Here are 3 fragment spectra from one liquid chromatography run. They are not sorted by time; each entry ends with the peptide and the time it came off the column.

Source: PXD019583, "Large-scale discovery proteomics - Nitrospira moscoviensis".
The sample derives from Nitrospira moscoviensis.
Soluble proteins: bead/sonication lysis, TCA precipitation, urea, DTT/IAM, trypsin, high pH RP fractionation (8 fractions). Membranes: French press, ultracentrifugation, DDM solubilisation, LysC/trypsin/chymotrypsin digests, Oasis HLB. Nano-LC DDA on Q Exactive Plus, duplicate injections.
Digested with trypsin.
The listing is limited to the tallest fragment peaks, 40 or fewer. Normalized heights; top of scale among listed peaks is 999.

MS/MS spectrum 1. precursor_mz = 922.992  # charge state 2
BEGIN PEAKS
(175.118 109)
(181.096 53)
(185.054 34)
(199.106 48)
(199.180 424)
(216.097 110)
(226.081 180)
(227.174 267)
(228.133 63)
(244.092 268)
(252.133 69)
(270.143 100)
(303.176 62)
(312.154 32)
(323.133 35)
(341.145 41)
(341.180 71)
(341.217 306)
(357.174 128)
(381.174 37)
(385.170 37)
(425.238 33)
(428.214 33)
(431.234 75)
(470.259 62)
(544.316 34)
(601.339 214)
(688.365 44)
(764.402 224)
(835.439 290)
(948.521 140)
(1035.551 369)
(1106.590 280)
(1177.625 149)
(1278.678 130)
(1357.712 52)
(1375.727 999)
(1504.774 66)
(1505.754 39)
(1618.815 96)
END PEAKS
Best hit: IINEPTAASLAYGLQQR [0.99]
Interpreted peaks:
mz,ion
175.118,y_1
303.176,y_2
431.234,y_3
544.316,y_4
601.339,y_5
764.402,y_6
835.439,y_7
948.521,y_8
1035.551,y_9
1106.590,y_10
1177.625,y_11
1278.678,y_12
1375.727,y_13
688.365,y_13++
1504.774,y_14
1618.815,y_15
227.174,b_2
341.217,b_3
470.259,b_4
1357.712,y_13-H2O
199.180,a_2
181.096,PT-H2O internal
199.106,PT internal
216.097,NE-CO internal
226.081,NE-H2O internal
228.133,IN internal
244.092,NE internal
252.133,PTA-H2O internal
270.143,PTA internal
323.133,NEP-H2O internal
341.145,NEP internal
341.180,PTAA internal
357.174,INE internal
428.214,PTAAS internal
RT: 70.1 min

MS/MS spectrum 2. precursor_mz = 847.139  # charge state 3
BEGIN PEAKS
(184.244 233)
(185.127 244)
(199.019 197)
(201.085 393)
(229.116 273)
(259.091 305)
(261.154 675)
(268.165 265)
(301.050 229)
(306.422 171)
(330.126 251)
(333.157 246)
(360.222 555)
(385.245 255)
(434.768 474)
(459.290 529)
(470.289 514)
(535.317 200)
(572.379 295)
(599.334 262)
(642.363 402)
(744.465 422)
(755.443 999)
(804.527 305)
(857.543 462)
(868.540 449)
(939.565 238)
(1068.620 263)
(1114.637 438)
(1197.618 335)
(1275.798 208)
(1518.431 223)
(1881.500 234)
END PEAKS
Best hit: M(+15.99)GKPLVIIAEEVEGEALATLVVNK [0.99]
Interpreted peaks:
mz,ion
261.154,y_2
360.222,y_3
459.290,y_4
572.379,y_5
744.465,y_7
857.543,y_8
1114.637,y_11
333.157,b_3
642.363,b_6
755.443,b_7
868.540,b_8
434.768,b_8++
939.565,b_9
470.289,b_9++
1068.620,b_10
599.334,b_11++
804.527,b_8-CH4SO
185.127,IA internal
201.085,AE internal
229.116,EV internal
259.091,EE internal
330.126,AEE internal
385.245,ATLV internal
RT: 117.2 min

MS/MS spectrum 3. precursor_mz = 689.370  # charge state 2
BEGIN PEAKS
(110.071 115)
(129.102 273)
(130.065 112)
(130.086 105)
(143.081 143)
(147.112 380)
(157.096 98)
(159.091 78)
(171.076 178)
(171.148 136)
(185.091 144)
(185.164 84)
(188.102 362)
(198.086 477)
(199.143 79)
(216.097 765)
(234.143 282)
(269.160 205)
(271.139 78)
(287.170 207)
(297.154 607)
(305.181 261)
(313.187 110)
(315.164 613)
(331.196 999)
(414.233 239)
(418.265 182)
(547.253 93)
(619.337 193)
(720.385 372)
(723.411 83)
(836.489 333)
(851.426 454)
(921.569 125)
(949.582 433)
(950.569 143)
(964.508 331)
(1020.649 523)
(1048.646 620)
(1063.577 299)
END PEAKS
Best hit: NTVVIMTSNIGTK [0.99]
Interpreted peaks:
mz,ion
147.112,y_1
305.181,y_3
418.265,y_4
619.337,y_6
720.385,y_7
851.426,y_8
964.508,y_9
1063.577,y_10
216.097,b_2
315.164,b_3
414.233,b_4
129.102,y_1-H2O
130.086,y_1-NH3
198.086,b_2-H2O
297.154,b_3-H2O
188.102,a_2
287.170,a_3
171.148,VV-CO internal
199.143,VV internal
Further peaks fit a co-eluting peptide: AGVIRPEIIVPSK/2 at m/z 689.92, with y_2 234.143, y_3 331.196, b_7 723.411, b_9 949.582, b_10 1048.646
RT: 45.0 min